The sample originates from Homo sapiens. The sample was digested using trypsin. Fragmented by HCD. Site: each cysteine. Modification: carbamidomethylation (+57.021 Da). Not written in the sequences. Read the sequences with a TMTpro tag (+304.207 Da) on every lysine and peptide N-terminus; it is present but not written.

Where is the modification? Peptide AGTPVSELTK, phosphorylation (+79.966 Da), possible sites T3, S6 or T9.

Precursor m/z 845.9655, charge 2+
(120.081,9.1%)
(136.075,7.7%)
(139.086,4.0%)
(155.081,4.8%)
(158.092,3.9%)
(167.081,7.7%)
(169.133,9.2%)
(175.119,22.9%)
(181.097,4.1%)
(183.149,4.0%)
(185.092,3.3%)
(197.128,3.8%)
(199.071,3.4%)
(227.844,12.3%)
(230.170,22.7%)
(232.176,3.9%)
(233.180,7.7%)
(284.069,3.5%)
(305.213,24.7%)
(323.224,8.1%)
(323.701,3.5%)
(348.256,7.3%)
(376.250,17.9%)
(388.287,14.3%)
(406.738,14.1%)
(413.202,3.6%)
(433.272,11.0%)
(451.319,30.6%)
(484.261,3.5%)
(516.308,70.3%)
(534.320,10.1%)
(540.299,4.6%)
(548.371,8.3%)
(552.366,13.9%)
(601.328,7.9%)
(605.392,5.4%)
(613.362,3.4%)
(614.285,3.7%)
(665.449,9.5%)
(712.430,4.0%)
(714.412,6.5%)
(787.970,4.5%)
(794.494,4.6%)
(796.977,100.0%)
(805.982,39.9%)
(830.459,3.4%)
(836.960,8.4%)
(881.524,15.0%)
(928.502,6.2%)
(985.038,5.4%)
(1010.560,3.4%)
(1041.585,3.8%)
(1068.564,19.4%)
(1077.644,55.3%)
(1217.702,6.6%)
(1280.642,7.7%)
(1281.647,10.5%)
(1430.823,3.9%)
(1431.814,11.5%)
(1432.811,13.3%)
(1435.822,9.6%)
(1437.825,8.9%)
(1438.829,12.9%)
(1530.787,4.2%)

It is on T3, making the peptide AGT[Phospho]PVSELTK. Judged by b(3) at 614.285, y(5) at 881.524 and y(7) at 1077.644, the fit is to T3 and not to S6. Modification at T3 explains y(2) at 552.366, y(5) at 881.524 and y(7) at 1077.644; modification at T9 does not.

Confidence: 0.99
Peak assignments: 169.133 (internal PV-CO), 197.128 (internal PV), 305.213 (cleaved tag), 348.256 (a(1)), 376.250 (b(1)), 413.202 (internal PVSE), 433.272 (b(2)), 451.319 (y(1)), 516.308 (b(3)-H3PO4), 552.366 (y(2)), 613.362 (b(4)-H3PO4), 614.285 (b(3)), 665.449 (y(3)), 712.430 (b(5)-H3PO4), 794.494 (y(4)), 796.977 (parent-H3PO4++), 836.960 (parent-H2O++), 881.524 (y(5)), 928.502 (b(7)-H3PO4), 1041.585 (b(8)-H3PO4), 1077.644 (y(7)), 1217.702 (y(9)-H3PO4)